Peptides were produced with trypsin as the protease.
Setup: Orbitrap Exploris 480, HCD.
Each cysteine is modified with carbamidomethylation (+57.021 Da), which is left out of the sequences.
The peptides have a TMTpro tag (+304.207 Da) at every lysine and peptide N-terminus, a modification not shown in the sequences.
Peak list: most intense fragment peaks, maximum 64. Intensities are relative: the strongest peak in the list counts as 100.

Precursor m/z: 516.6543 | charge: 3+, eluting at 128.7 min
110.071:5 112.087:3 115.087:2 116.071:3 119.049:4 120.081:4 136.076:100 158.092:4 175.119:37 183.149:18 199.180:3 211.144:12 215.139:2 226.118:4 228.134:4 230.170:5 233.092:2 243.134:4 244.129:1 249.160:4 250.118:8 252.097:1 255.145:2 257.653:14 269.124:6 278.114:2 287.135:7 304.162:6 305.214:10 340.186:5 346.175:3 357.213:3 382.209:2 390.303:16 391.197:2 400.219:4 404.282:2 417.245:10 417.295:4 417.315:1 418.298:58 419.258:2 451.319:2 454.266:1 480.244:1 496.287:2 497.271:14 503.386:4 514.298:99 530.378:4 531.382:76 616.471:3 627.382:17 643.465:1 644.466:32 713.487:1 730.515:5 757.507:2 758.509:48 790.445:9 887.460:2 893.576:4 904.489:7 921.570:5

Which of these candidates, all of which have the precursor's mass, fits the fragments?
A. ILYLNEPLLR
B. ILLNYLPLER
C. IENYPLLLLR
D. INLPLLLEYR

B.

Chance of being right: 99%
Fragment ions:
112.09 imm R-NH3
136.08 imm Y
158.09 y1-NH3
175.12 y1
183.15 int LP-CO
211.14 int LP
215.14 int LE-CO
228.13 int LN
243.13 int LE
250.12 int NY-CO
257.65 y4++
278.11 int NY
287.14 y2-NH3
304.16 y2
305.21 cleaved tag
340.19 int PLE
390.30 a1
391.20 int LNY
400.22 y3-NH3
417.25 y3
418.30 b1
496.29 y4-H2O
497.27 y4-NH3
503.39 a2
514.30 y4
531.38 b2
616.47 a3
627.38 y5
644.47 b3
730.52 a4
758.51 b4
790.45 y6
887.46 y7-NH3
893.58 a5
904.49 y7
921.57 b5